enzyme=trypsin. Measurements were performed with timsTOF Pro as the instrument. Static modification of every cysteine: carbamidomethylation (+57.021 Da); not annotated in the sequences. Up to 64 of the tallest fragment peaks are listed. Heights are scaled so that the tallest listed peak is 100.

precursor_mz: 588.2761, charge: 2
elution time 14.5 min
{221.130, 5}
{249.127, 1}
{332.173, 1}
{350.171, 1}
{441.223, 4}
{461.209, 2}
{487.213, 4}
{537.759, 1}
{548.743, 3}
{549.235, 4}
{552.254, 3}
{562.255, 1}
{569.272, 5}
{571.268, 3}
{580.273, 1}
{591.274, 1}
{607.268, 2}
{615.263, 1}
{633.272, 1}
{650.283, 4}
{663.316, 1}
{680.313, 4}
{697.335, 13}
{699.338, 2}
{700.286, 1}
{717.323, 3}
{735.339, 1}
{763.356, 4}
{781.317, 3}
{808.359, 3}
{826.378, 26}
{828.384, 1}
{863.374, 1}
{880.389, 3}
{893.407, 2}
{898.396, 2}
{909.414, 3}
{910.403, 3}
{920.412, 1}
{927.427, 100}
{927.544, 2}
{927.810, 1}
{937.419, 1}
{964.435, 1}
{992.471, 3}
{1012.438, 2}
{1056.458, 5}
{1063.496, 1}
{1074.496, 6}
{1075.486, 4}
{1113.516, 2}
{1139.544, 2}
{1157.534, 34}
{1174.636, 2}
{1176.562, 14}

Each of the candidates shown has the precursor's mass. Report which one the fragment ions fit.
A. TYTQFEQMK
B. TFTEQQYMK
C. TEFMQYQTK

Option B: TFTEQQYMK.

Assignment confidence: firm
Identified fragments: 221.130 = a2; 249.127 = b2; 350.171 = b3; 441.223 = y3; 461.209 = b4-H2O; 487.213 = TEQQ internal; 537.759 = y8++; 549.235 = EQQY internal; 552.254 = y4-NH3; 569.272 = y4; 607.268 = b5; 680.313 = y5-NH3; 697.335 = y5; 717.323 = b6-H2O; 735.339 = b6; 808.359 = y6-H2O; 826.378 = y6; 880.389 = b7-H2O; 898.396 = b7; 909.414 = y7-H2O; 910.403 = y7-NH3; 927.427 = y7; 1074.496 = y8